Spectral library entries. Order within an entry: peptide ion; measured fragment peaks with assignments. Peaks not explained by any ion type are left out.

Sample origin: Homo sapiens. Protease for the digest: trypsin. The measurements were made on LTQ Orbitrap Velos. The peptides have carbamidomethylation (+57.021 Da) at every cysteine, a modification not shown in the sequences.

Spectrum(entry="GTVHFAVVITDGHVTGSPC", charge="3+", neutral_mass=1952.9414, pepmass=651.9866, ions={167.092: (45, "internal GH-CO"), 179.048: (653, "y1"), 195.088: (49, "internal GH"), 237.132: (46, "internal VH"), 257.138: (51, "internal HF-CO"), 276.101: (999, "y2"), 285.135: (61, "internal HF"), 310.116: (43, "internal DGH"), 367.209: (226, "a4"), 395.204: (201, "b4"), 411.162: (49, "internal TDGH"), 455.239: (58, "internal VHFA"), 542.269: (72, "b5"), 613.309: (201, "b6"), 667.845: (60, "b13(2+)"), 712.379: (319, "b7"), 811.446: (184, "b8"), 1197.615: (79, "b12")})
P(correct): 0.99